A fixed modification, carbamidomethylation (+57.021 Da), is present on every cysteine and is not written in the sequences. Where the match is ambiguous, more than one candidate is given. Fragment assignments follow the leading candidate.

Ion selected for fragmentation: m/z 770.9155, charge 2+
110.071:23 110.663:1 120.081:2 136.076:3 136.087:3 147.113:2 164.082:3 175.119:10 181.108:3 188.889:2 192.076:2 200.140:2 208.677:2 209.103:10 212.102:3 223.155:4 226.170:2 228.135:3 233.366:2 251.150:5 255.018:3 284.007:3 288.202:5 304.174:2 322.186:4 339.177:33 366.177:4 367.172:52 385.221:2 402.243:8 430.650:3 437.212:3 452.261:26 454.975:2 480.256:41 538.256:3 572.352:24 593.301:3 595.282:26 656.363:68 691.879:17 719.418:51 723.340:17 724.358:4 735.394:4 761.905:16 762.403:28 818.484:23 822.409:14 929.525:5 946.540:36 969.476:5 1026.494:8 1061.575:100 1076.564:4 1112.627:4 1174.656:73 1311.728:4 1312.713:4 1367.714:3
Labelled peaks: 175.12: y1 +R | 288.20: y2 +L | 402.24: y3 +N | 572.35: y5 +GL | 719.42: y6 +F | 818.48: y7 +V | 946.54: y8 +Q | 1061.58: y9 +D | 1174.66: y10 +L | 1311.73: y11 +H | 656.36: y11²⁺ | 691.88: y12²⁺ +A | 735.39: y13²⁺ +S | 367.17: b4 | 480.26: b5 +L | 595.28: b6 +D | 723.34: b7 +Q | 822.41: b8 +V | 969.48: b9 +F | 1026.49: b10 +G | 385.22: y3-NH3 | 929.53: y8-NH3 | 212.10: b3-H2O | 339.18: a4 | 452.26: a5 | 761.91: precursor-H2O²⁺ | 762.40: precursor-NH3²⁺ | 181.11: int(AH-CO) | 200.14: int(QV-CO) | 209.10: int(AH) | 223.16: int(HL-CO) | 228.14: int(QV) | 251.15: int(HL) | 322.19: int(AHL) | 366.18: int(HLD) | 437.21: int(AHLD) | 110.07: imm. H | 120.08: imm. F
Proposed peptides:
1. ASAHLDQVFGLNLR - firm, 99%
Mods: none | Formula: C68H109N21O20 | Theoretical neutral mass: 1539.8158 Da | Matched intensity: 93% | Backbone bonds with an ion: 13 of 13 | Organism: Homo sapiens

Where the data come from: Sample organism: Homo sapiens. Protease used: trypsin. Fragmentation mode: HCD.